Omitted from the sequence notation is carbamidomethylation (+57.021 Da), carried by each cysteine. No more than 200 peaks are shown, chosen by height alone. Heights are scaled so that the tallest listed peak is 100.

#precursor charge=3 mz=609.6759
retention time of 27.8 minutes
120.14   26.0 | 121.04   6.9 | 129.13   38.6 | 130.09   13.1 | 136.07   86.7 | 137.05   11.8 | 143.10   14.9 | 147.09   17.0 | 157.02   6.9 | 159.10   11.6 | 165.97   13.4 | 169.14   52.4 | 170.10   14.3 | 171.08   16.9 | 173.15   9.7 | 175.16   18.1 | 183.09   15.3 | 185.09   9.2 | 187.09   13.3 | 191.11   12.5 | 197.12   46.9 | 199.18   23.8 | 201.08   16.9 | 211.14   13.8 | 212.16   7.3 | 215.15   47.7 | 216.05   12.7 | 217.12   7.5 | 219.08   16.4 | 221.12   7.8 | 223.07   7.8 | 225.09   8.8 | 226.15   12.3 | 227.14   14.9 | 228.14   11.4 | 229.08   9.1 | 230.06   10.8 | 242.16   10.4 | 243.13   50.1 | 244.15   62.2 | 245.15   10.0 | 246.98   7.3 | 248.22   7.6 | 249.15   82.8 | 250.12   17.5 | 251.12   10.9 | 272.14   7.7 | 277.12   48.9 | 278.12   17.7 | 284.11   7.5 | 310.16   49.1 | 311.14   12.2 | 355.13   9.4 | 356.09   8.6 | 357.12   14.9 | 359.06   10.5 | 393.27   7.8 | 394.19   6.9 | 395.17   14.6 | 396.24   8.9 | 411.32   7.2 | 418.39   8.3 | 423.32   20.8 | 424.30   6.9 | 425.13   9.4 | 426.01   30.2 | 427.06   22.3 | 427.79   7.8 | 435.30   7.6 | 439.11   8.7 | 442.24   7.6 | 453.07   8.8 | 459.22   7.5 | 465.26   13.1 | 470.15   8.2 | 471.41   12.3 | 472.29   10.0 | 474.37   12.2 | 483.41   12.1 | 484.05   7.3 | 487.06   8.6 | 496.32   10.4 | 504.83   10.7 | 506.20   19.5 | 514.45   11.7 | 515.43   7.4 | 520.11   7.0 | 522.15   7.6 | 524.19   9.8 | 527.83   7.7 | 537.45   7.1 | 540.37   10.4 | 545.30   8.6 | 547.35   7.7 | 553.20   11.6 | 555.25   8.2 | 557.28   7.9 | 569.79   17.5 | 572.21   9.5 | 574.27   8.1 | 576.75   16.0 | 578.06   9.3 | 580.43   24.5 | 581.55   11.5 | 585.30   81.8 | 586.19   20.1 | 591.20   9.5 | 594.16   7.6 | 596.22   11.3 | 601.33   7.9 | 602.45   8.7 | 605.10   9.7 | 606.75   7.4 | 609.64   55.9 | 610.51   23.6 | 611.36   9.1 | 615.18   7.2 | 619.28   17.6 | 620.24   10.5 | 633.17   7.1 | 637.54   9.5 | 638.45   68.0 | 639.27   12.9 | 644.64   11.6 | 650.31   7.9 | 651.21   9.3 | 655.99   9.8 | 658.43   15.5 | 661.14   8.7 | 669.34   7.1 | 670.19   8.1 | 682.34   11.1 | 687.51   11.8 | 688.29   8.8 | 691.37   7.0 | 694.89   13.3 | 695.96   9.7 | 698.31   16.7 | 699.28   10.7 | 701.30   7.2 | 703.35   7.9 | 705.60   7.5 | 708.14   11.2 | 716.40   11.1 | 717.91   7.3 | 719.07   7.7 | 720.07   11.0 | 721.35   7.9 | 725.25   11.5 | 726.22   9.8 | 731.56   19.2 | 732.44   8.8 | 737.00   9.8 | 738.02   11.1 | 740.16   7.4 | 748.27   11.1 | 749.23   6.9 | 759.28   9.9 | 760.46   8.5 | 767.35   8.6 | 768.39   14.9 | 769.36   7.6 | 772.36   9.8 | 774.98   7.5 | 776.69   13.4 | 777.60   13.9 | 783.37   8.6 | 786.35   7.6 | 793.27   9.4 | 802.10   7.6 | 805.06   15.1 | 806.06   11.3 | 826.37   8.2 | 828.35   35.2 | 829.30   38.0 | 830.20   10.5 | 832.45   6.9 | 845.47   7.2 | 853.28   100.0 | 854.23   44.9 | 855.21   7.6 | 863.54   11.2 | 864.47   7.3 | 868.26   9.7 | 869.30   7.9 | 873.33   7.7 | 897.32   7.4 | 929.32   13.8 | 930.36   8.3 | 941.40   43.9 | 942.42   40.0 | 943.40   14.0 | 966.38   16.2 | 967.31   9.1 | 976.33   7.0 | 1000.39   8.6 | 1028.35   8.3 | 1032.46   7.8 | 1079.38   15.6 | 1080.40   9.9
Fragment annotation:
* 175.16 = y1
* 215.15 = a2
* 243.13 = b2
* 426.01 = y11+++
* 435.30 = b4-H2O
* 540.37 = y9++
* 555.25 = y4
* 638.45 = y11++
* 669.34 = y5
* 853.28 = y7
* 854.23 = y7 M+1
* 966.38 = y8
* 967.31 = y8 M+1
Peptide: ELLPVPVLLPSNNHER (high, 99%)
PTMs: none; Molecular formula: C82H135N23O24; Precursor error: +0.5 ppm; Matched intensity: 14%; Bonds covered: 8 of 15; Measured neutral mass: 1826.006 Da; Residues the ladder does not order: E1-L2, L3-V5, P6-V7, P10-S11, N13-E15

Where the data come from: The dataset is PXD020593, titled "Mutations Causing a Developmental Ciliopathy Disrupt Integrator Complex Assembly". Organisms in this study: Drosophila melanogaster and Homo sapiens. The study identifies INTS13 germline variants in families with an oral-facial-digital ciliopathy and tests how they affect Integrator complex assembly. These runs are affinity pull-downs from nuclear extracts of S2 cells expressing tagged wild-type INTS13, the two patient-derived INTS13 variants, or INTS15, compared with control pull-downs, to identify co-purifying Integrator subunits. Digest: trypsin. Mass spectrometer: Orbitrap Fusion. Fragments were measured at unit resolution, so match them within 0.5 m/z.